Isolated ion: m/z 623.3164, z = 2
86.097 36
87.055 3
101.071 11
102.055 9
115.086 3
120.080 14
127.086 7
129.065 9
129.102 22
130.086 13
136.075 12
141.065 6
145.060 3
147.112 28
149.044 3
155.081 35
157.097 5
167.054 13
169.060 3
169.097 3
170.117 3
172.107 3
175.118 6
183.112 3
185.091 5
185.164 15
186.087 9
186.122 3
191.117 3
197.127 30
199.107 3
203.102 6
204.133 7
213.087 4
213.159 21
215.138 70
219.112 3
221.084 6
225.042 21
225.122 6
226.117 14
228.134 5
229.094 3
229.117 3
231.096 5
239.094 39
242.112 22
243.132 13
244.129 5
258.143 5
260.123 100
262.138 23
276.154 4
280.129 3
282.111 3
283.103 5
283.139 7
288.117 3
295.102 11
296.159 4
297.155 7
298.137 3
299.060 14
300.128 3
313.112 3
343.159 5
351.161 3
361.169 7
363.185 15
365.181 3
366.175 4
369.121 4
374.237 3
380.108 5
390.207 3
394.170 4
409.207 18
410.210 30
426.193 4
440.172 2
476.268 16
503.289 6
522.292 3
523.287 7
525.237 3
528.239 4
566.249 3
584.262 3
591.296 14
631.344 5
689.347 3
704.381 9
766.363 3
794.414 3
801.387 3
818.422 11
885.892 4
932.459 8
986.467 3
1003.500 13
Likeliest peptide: EIANNLDLSEK [0.99]
Calculated monoisotopic mass: 1244.6248 Da | Precursor error: -5.3 ppm | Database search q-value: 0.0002 | Measured neutral mass: 1244.618 Da
Peaks accounted for: {"y1": 147.112, "y2": 276.154, "y3": 363.185, "y4": 476.268, "y5": 591.296, "y6": 704.381, "y7": 818.422, "y8": 932.459, "y9": 1003.500, "b2": 243.132, "y1-H2O": 129.102, "y1-NH3": 130.086, "y2-H2O": 258.143, "y7-NH3": 801.387, "y9-NH3": 986.467, "b2-H2O": 225.122, "b3-H2O": 296.159, "a1": 102.055, "a2": 215.138, "internal ANN": 300.128, "internal NLD": 343.159, "imm. L/I": 86.097, "imm. N": 87.055}

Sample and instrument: Species sampled: Nitrospira moscoviensis. Sample conditions: run type: fraction series; strain: M-1; genome: NZ_CP011801.1; material: cells; medium: NOB mineral salts medium with nitrite; setting: membrane bioreactor, steady state; extract: soluble protein fraction, high pH reversed-phase fractionated; fraction: high pH fraction 2. Proteins were subjected to digestion with trypsin. The mass spectrometer was Q Exactive.